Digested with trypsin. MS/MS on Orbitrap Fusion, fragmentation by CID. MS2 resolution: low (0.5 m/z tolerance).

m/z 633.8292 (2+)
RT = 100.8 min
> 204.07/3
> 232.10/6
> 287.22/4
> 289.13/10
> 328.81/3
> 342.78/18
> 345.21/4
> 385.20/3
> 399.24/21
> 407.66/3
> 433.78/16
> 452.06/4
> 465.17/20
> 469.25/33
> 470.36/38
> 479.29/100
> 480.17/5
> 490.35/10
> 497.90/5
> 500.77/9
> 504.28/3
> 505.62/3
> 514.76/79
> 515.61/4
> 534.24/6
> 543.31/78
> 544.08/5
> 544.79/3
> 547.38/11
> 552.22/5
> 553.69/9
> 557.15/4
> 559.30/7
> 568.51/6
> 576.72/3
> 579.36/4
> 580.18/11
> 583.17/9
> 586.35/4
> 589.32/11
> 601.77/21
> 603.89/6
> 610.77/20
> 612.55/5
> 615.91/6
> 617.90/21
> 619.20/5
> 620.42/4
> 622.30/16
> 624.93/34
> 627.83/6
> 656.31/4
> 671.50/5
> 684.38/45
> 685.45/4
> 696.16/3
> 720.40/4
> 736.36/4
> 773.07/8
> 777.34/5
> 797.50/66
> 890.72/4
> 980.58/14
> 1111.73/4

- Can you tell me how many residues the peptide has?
  The peptide is 9 residues long.

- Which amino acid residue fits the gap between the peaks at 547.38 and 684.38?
  The difference is 137.00, which corresponds to histidine (H), residue mass 137.06.

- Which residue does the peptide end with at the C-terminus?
  Tyrosine, i.e. Y.

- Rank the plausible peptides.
  [TMT6plex]-FLGHIC[Carbamidomethyl]AGY
Chance of being right: 0.99

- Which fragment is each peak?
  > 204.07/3 ?
> 232.10/6 ?
> 287.22/4 ?
> 289.13/10 ?
> 328.81/3 ?
> 342.78/18 b(4)^2+
> 345.21/4 ?
> 385.20/3 ?
> 399.24/21 b(5)^2+
> 407.66/3 ?
> 433.78/16 ?
> 452.06/4 ?
> 465.17/20 ?
> 469.25/33 ?
> 470.36/38 y(4)
> 479.29/100 b(6)^2+
> 480.17/5 ?
> 490.35/10 b(2)
> 497.90/5 ?
> 500.77/9 ?
> 504.28/3 ?
> 505.62/3 ?
> 514.76/79 b(7)^2+
> 515.61/4 ?
> 534.24/6 ?
> 543.31/78 b(8)^2+
> 544.08/5 ?
> 544.79/3 ?
> 547.38/11 b(3)
> 552.22/5 ?
> 553.69/9 ?
> 557.15/4 ?
> 559.30/7 ?
> 568.51/6 ?
> 576.72/3 ?
> 579.36/4 ?
> 580.18/11 ?
> 583.17/9 y(5)
> 586.35/4 ?
> 589.32/11 ?
> 601.77/21 ?
> 603.89/6 ?
> 610.77/20 ?
> 612.55/5 ?
> 615.91/6 ?
> 617.90/21 ?
> 619.20/5 ?
> 620.42/4 ?
> 622.30/16 ?
> 624.93/34 prec-H2O^2+
> 627.83/6 ?
> 656.31/4 ?
> 671.50/5 ?
> 684.38/45 b(4)
> 685.45/4 b(4) M+1
> 696.16/3 ?
> 720.40/4 y(6)
> 736.36/4 ?
> 773.07/8 ?
> 777.34/5 y(7)
> 797.50/66 b(5)
> 890.72/4 ?
> 980.58/14 ?
> 1111.73/4 ?